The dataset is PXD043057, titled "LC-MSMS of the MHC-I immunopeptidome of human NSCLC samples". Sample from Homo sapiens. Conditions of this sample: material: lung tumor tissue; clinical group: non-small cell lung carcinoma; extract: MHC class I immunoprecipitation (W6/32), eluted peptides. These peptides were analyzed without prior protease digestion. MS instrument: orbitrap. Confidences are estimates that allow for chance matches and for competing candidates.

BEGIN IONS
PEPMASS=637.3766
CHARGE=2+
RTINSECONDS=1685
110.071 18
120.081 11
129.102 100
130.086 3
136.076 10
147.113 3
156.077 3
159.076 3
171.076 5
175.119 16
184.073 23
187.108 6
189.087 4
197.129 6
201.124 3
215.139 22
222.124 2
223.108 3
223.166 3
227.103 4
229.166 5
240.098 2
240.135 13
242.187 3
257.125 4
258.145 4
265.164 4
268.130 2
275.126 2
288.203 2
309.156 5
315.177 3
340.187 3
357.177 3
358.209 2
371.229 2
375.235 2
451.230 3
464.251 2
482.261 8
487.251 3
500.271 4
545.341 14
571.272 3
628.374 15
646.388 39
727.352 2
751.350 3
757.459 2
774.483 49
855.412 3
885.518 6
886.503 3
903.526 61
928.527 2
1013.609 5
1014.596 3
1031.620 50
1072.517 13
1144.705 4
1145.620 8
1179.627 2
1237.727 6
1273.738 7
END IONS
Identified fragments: [(175.119, "y1 +R"), (288.203, "y2 +I"), (375.235, "y3 +S"), (545.341, "y5 +GL"), (646.388, "y6 +T"), (774.483, "y7 +K"), (903.526, "y8 +E"), (1031.620, "y9 +K"), (1144.705, "y10 +I"), (371.229, "b3 +EIK"), (500.271, "b4 +E"), (358.209, "y3-NH3"), (757.459, "y7-NH3"), (885.518, "y8-H2O"), (886.503, "y8-NH3"), (1013.609, "y9-H2O"), (1014.596, "y9-NH3"), (482.261, "b4-H2O"), (215.139, "a2"), (159.076, "internal-TG"), (201.124, "internal-LS"), (240.135, "internal-KE-H2O"), (242.187, "internal-IK"), (258.145, "internal-KE")]
First choice: EIKEKTGLSIR (confident, 99%)
Chemical formula: C55H100N16O18
Bonds covered: 9 of 10
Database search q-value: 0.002
Residues the ladder does not order: G7-L8